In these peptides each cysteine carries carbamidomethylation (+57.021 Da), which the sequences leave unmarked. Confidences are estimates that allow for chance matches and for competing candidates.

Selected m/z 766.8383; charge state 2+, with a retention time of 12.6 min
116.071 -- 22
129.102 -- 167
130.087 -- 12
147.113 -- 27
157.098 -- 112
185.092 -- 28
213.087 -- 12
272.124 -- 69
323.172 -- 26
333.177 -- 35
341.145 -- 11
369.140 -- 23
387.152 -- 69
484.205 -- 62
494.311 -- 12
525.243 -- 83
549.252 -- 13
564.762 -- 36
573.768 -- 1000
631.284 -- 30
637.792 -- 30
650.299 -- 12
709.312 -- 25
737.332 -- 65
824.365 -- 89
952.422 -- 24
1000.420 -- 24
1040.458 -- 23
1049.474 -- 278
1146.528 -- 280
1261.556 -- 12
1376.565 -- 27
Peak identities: 129.102 -> a2, 130.087 -> y1-NH3, 147.113 -> y1, 157.098 -> b2, 185.092 -> internal-DP-CO, 213.087 -> internal-DP, 272.124 -> b3, 323.172 -> internal-PPQ, 333.177 -> y3, 369.140 -> b4-H2O, 387.152 -> b4, 484.205 -> b5, 525.243 -> y10²⁺, 549.252 -> y5, 564.762 -> y11-H2O²⁺, 573.768 -> y11²⁺, 631.284 -> y12²⁺, 650.299 -> y6, 709.312 -> b7, 737.332 -> y7, 824.365 -> y8, 952.422 -> y9, 1049.474 -> y10, 1146.528 -> y11, 1261.556 -> y12
Assignment: GVDDPPQSSTSEGEK
Certainty: 0.99
Next best: none
Modified residues: none | Molecular formula: C61H97N17O29 | Monoisotopic mass: 1531.6638 Da | Precursor mass error: -1.1 ppm | Bonds covered: 11 of 14 | Neutral mass: 1531.662 Da

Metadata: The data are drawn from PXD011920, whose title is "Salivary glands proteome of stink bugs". enzyme=trypsin. Acquisition was done on Q Exactive Plus.